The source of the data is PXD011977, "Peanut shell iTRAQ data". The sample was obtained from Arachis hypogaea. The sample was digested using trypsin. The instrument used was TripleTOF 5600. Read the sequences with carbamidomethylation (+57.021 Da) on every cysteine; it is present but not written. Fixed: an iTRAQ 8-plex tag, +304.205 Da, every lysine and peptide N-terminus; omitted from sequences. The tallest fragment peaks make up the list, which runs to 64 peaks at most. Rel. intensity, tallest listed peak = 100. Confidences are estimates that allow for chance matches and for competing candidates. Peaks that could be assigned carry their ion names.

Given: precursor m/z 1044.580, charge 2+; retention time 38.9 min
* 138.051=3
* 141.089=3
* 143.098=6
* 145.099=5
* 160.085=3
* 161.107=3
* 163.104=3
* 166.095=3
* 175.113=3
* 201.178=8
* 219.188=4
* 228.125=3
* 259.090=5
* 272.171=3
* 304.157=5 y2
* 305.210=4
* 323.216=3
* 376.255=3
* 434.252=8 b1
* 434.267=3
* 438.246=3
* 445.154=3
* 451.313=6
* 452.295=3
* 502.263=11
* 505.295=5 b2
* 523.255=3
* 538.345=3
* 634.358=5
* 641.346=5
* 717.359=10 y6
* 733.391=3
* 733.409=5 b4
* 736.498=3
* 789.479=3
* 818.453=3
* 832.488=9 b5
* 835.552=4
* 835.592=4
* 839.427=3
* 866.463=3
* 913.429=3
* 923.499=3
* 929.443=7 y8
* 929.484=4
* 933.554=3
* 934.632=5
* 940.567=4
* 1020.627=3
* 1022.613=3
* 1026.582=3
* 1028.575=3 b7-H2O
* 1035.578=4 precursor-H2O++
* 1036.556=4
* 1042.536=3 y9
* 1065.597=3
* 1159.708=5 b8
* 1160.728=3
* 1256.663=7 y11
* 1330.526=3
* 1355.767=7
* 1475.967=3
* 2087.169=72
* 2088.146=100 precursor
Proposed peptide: EAEVVTLIPDVENAER
Confidence: high, 99%
Close rivals: none
Mods: only the fixed ones
Formula: C83[13C]7H150N23[15N]O32
Explained intensity: 40%
Bonds covered: 8 of 15
Stretches of unproven order: E3-V4, T6-L7, P9-D10, V11-A14, E15-R16